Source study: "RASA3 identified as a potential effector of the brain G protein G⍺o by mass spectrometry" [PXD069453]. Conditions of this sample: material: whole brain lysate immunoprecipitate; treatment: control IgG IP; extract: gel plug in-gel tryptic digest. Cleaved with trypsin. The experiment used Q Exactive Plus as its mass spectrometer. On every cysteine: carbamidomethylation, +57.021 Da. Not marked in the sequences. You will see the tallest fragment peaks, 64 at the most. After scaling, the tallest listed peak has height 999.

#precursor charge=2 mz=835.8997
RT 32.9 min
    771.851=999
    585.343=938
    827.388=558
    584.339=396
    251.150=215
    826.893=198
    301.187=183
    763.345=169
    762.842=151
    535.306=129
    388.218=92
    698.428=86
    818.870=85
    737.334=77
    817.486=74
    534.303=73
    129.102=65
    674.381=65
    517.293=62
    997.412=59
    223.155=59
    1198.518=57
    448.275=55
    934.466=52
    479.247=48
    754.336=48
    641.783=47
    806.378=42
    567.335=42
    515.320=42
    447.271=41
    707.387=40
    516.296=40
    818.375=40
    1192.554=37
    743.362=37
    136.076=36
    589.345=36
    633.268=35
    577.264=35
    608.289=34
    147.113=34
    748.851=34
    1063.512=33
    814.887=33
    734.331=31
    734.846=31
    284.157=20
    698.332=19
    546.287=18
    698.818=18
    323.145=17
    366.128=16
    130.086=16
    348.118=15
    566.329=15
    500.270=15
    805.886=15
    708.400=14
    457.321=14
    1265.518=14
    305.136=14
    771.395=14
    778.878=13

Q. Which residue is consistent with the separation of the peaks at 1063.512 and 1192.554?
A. The spacing comes out at 129.042. That corresponds to glutamate (E), residue mass 129.043.

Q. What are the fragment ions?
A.
129.102: y1-H2O
130.086: y1-NH3
147.113: y1
305.136: b3-H2O
323.145: b3
479.247: b4
500.270: y4-H2O
577.264: b9(2+)
608.289: b5
633.268: b10-NH3(2+)
641.783: b10(2+)
674.381: y5
698.332: b11(2+)
734.846: y11-NH3(2+)
737.334: b6
743.362: y11(2+)
754.336: b12-NH3(2+)
762.842: b12(2+)
763.345: b12(2+) iso1
778.878: y12(2+)
826.893: p-H2O(2+)
827.388: p-NH3(2+)
934.466: y7
997.412: b8
1063.512: y8
1192.554: y9
1265.518: b10-NH3

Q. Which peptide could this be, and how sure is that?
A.
1) NAHREEMERELEK, 99%

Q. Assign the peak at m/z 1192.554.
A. The annotation at m/z 1192.554 is y9, which stands for the last 9 residues (EEMERELEK), charge 1+.

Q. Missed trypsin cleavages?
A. 2, namely after R4 and R9.

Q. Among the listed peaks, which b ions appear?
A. b3, b4, b5, b6, b8, b9, b10, b11 and b12.